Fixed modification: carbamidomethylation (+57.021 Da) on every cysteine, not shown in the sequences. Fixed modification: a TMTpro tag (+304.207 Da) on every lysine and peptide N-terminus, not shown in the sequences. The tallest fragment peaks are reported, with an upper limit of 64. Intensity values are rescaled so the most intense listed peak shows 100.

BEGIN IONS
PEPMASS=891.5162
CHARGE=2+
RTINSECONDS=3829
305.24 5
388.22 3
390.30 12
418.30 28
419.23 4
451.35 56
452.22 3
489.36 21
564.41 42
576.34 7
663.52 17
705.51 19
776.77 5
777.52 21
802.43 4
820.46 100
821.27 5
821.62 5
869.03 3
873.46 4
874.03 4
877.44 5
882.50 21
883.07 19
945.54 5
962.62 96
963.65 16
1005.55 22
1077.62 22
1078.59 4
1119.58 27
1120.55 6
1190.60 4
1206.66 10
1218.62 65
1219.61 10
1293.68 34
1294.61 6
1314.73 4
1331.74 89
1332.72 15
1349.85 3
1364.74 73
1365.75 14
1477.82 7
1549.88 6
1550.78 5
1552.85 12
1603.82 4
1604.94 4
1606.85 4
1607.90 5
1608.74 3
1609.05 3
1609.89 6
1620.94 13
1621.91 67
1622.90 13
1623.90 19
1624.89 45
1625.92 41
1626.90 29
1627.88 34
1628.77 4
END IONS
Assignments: 390.30: a1, 418.30: b1, 419.23: b1 isotope, 451.35: y1, 452.22: y1 isotope, 489.36: b2, 564.41: y2, 576.34: b3, 663.52: y3, 705.51: b4, 777.52: y4, 802.43: b5-H2O, 820.46: b5, 821.27: b5 isotope, 877.44: b6, 882.50: precursor-H2O++, 945.54: y6-NH3, 962.62: y6, 963.65: y6 isotope, 1005.55: b7, 1077.62: y7, 1078.59: y7 isotope, 1119.58: b8, 1120.55: b8 isotope, 1190.60: a9, 1206.66: y8, 1218.62: b9, 1219.61: b9 isotope, 1293.68: y9, 1294.61: y9 isotope, 1314.73: b10-NH3, 1331.74: b10, 1332.72: b10 isotope, 1364.74: y10, 1365.75: y10 isotope
Proposed sequence: IASEDGQNVLK
Estimated probability: 99%
Modified residues: only the fixed ones
Chemical formula: C65[13C]14H134N16[15N]4O25
Monoisotopic mass: 1781.0180 Da
Cleavages seen: 10 of 10
Measured neutral mass: 1781.018 Da
Specificity: one end was not made by the enzyme
Order taken from the database: none

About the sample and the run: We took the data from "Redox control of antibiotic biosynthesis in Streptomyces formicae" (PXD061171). Material from Streptomyces formicae was analysed. Proteins were digested with trypsin. Precursors were fragmented using CID; instrument: Orbitrap Eclipse. Fragments were measured at unit resolution, so match them within 0.5 m/z.